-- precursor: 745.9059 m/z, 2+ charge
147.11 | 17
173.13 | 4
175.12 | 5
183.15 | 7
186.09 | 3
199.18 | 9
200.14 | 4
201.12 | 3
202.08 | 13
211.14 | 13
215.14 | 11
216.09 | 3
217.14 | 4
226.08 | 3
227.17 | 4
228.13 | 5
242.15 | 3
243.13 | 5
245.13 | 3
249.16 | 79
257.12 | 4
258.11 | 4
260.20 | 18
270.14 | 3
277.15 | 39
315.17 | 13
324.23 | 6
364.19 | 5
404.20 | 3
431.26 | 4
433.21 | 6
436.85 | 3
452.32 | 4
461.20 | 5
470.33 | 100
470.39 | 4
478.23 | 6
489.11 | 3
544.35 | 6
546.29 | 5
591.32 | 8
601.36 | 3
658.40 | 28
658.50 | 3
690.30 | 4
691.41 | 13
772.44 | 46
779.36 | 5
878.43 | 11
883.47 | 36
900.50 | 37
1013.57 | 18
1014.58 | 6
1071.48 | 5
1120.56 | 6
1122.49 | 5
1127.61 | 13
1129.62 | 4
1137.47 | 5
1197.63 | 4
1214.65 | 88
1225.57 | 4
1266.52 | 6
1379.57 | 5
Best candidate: YLSNLQNGMPLLK
Probability: 0.99
Alternative assignments: nothing close
Modifications: none | Molecular formula: C67H111N17O19S | Matched intensity: 79% | Protein: Lipopolysaccharide-responsive and beige-like anchor protein (LRBA, P50851) | Taxon: Homo sapiens | Measured neutral mass: 1489.797 Da
Fragment ions:
147.11 | 17 "y1"
173.13 | 4 "int. LS-CO"
175.12 | 5 "?"
183.15 | 7 "int. PL-CO"
186.09 | 3 "?"
199.18 | 9 "int. LL-CO"
200.14 | 4 "int. NL-CO"
201.12 | 3 "int. LS"
202.08 | 13 "int. SN"
211.14 | 13 "int. PL"
215.14 | 11 "?"
216.09 | 3 "?"
217.14 | 4 "?"
226.08 | 3 "?"
227.17 | 4 "int. LL"
228.13 | 5 "int. NL"
242.15 | 3 "int. LQ"
243.13 | 5 "?"
245.13 | 3 "?"
249.16 | 79 "a2"
257.12 | 4 "?"
258.11 | 4 "?"
260.20 | 18 "y2"
270.14 | 3 "?"
277.15 | 39 "b2"
315.17 | 13 "int. LSN"
324.23 | 6 "int. PLL"
364.19 | 5 "b3"
404.20 | 3 "?"
431.26 | 4 "?"
433.21 | 6 "?"
436.85 | 3 "?"
452.32 | 4 "y4-H2O"
461.20 | 5 "b4-NH3"
470.33 | 100 "y4"
470.39 | 4 "?"
478.23 | 6 "b4"
489.11 | 3 "?"
544.35 | 6 "?"
546.29 | 5 "?"
591.32 | 8 "b5"
601.36 | 3 "y5"
658.40 | 28 "y6"
658.50 | 3 "?"
690.30 | 4 "?"
691.41 | 13 "?"
772.44 | 46 "y7"
779.36 | 5 "?"
878.43 | 11 "?"
883.47 | 36 "y8-NH3"
900.50 | 37 "y8"
1013.57 | 18 "y9"
1014.58 | 6 "?"
1071.48 | 5 "?"
1120.56 | 6 "?"
1122.49 | 5 "?"
1127.61 | 13 "y10"
1129.62 | 4 "?"
1137.47 | 5 "?"
1197.63 | 4 "y11-NH3"
1214.65 | 88 "y11"
1225.57 | 4 "?"
1266.52 | 6 "?"
1379.57 | 5 "?"

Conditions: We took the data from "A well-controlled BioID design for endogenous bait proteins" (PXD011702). In terms of species, the sample is from Homo sapiens. Conditions of this sample: strain: HCT116; material: cells; treatment: doxorubicin and biotin; dose: doxorubicin 1 µM; biotin 50 µM; time: 24 h; medium: McCoy's 5A with dialyzed FBS; extract: streptavidin enrichment of biotinylated proteins. Digestion of the proteins employed trypsin. The instrument used was Q Exactive. Fragments with a clear isotope pattern were recalculated as singly charged ions.